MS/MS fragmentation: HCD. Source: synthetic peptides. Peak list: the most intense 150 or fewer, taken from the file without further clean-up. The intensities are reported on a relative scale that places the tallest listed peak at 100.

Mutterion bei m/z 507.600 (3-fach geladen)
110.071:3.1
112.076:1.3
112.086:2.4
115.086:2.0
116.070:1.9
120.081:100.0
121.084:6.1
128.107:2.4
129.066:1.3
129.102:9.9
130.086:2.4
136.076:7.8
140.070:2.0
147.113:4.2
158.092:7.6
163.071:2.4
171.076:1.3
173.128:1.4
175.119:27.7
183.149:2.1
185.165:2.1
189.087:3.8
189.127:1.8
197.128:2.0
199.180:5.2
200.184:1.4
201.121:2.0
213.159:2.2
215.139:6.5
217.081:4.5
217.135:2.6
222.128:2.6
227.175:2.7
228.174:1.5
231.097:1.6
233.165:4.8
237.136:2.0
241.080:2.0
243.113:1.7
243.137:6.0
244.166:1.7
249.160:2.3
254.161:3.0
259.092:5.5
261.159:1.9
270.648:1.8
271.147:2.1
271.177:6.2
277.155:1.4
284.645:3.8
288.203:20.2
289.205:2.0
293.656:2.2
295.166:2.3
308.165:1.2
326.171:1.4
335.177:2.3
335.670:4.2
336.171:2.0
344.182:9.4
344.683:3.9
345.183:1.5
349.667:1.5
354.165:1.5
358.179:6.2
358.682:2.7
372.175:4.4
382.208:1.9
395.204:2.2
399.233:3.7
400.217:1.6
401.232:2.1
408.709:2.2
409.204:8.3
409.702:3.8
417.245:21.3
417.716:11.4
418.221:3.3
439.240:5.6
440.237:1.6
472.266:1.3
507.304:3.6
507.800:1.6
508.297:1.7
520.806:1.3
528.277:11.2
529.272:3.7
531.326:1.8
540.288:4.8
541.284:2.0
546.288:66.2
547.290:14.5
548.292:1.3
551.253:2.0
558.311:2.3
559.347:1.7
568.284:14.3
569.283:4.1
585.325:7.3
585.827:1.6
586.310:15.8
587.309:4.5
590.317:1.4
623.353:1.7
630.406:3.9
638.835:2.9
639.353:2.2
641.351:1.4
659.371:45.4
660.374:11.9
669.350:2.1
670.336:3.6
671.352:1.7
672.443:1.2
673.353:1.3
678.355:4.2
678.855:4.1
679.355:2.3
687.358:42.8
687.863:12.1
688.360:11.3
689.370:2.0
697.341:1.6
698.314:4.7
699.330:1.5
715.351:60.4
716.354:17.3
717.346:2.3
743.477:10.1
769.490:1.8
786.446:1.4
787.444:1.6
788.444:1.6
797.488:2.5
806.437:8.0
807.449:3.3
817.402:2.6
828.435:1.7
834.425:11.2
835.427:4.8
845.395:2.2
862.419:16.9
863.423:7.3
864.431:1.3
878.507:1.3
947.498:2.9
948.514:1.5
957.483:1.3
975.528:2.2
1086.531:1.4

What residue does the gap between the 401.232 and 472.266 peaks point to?
The step is 71.034; alanine (A) has residue mass 71.037 and matches it.

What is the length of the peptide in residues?
The peptide is 12 residues long.

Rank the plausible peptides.
FPRANEFLEELR
Match probability: 99%

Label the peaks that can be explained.
immonium F 120.081, y4 546.288, b6 715.351, y5 659.371, y11^2+ 687.358, y1 175.119, y3 417.245, y2 288.203, b6 iso1 716.354, b7 862.419, b5 586.310, y4 iso1 547.290, int. PRANE 568.284, y11^2+ iso1 687.863, y5 iso1 660.374, y11^2+ iso2 688.360, y4-H2O 528.277, a7 834.425, y6 806.437, y1-NH3 158.092, b7 iso1 863.423, y2-NH3 271.177, b6^2+ 358.179, immonium F iso1 121.084, int. PRAN 439.240, int. EE 259.092, a7 iso1 835.427, int. FL-CO 233.165, b5 iso1 587.309, int. LEE 372.175, y11-H2O^2+ 678.355, int. PRANE iso1 569.283, y11-H2O^2+ iso1 678.855, y3-H2O 399.233, int. PR 254.161, y10^2+ 638.835, b6^2+ iso1 358.682, a2 217.135, immonium R-NH3 112.086, a5 558.311, y11-H2O^2+ iso2 679.355, b7-NH3 845.395, b5^2+ 293.656, b3 401.232, int. EE-H2O 241.080, b3^2+ 201.121, y2 iso1 289.205, int. FL 261.159, y3-NH3 400.217, b6-H2O 697.341, int. EE-CO 231.097, b6-NH3^2+ 349.667, int. LEE-H2O 354.165, b9-H2O 1086.531, b7 iso2 864.431, y4 iso2 548.292, b4 472.266

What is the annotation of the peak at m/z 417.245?
m/z 417.245 represents y3, namely the last 3 residues (ELR), charge 1+.

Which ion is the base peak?
The signal at m/z 120.081 is annotated immonium F: the immonium ion of phenylalanine.

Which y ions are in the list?
y1, y2, y3, y4, y5, y6, y10 and y11.

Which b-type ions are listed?
b3, b4, b5, b6 and b7.